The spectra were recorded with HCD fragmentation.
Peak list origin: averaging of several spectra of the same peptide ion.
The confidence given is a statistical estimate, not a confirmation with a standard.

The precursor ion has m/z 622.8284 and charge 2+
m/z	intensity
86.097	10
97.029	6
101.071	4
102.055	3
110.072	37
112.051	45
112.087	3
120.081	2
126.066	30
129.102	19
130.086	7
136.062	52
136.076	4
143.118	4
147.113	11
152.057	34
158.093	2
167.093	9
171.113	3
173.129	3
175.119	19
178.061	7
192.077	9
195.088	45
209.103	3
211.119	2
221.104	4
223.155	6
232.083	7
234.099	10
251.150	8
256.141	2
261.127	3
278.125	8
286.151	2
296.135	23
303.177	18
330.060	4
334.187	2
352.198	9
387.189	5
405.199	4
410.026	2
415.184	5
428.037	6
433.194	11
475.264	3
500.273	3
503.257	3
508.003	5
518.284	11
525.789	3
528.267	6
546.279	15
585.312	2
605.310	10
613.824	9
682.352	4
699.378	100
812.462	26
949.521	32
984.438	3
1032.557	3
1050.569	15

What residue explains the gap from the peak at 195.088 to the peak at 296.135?
Taking the difference yields 101.047, in agreement with threonine (T), residue mass 101.048.

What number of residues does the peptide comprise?
Its length is 11 residues.

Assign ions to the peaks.
175.119 y1, 303.177 y2, 503.257 y4, 699.378 y6, 812.462 y7, 949.521 y8, 475.264 y8++, 1050.569 y9, 525.789 y9++, 195.088 b2, 296.135 b3, 433.194 b4, 546.279 b5, 158.093 y1-NH3, 286.151 y2-NH3, 682.352 y6-NH3, 1032.557 y9-H2O, 278.125 b3-H2O, 415.184 b4-H2O, 528.267 b5-H2O, 167.093 a2, 405.199 a4, 518.284 a5, 613.824 precursor-H2O++, 143.118 internal-VA-CO, 171.113 internal-VA, 223.155 internal-HL-CO, 251.150 internal-HL, 334.187 internal-THL-H2O, 352.198 internal-THL, 86.097 imm L/I, 101.071 imm Q, 102.055 imm E, 110.072 imm H, 112.087 imm R-NH3

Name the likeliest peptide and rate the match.
GHTHLPVAEQR [0.99]

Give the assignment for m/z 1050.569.
m/z 1050.569 = y9; the last 9 residues (THLPVAEQR), charge 1+.

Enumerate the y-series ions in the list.
y1, y2, y4, y6, y7, y8 and y9.

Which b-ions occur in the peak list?
b2, b3, b4 and b5.